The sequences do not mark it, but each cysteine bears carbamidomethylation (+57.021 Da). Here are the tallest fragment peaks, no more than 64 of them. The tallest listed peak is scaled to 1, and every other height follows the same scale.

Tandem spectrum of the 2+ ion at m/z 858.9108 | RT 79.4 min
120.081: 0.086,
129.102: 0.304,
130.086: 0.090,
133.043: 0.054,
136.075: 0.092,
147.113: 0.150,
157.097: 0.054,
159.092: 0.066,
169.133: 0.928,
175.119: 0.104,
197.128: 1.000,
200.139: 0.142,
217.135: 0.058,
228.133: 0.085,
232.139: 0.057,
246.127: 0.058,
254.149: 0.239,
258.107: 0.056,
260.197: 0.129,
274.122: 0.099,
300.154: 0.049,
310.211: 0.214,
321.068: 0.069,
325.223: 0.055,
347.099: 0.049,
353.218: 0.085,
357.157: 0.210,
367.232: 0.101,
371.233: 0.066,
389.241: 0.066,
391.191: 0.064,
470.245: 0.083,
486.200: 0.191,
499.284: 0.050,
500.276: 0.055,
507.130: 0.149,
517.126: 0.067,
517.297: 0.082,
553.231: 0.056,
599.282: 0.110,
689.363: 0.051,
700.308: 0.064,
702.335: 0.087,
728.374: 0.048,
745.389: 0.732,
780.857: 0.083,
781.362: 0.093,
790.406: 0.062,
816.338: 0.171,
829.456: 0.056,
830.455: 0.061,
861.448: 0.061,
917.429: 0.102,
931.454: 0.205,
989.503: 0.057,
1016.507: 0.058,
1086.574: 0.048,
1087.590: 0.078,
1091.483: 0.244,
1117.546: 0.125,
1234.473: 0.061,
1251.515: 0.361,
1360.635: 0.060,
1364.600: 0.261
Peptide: GVPVICCGEPMQELK
Match probability: 0.99
Share of listed intensity explained: 49%
Bond coverage: 11 of 14
Fragment annotation: [(147.113, "y1"), (260.197, "y2"), (389.241, "y3"), (517.297, "y4"), (745.389, "y6"), (931.454, "y8"), (1091.483, "y9"), (1251.515, "y10"), (1364.600, "y11"), (780.857, "y13^2"), (157.097, "b2"), (254.149, "b3"), (353.218, "b4"), (130.086, "y1-NH3"), (499.284, "y4-H2O"), (129.102, "a2"), (325.223, "a4"), (310.211, "PVI internal"), (347.099, "CGE internal"), (357.157, "PMQ internal"), (470.245, "PVIC internal"), (486.200, "EPMQ internal"), (507.130, "CCGE internal"), (599.282, "PMQEL internal"), (133.043, "imm. C(cam)"), (781.362, "y13^2 M+1")]

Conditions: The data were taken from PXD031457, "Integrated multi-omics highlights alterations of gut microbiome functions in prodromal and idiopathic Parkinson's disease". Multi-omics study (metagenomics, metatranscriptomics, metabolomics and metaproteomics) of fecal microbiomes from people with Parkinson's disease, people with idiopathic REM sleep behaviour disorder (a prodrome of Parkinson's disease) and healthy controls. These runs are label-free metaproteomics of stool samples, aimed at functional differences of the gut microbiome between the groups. Fecal proteins reduced (DTT), alkylated (iodoacetamide), SP3 bead clean-up, trypsin digestion, two peptide elution fractions; nanoLC on Acclaim PepMap C18 coupled via TriVersa NanoMate to Q Exactive HF, full MS 350-1550 m/z at 120,000 resolution, label-free. Sample details: organism: human gut metagenome; material: feces. The digestion used trypsin. Data were collected on Q Exactive HF.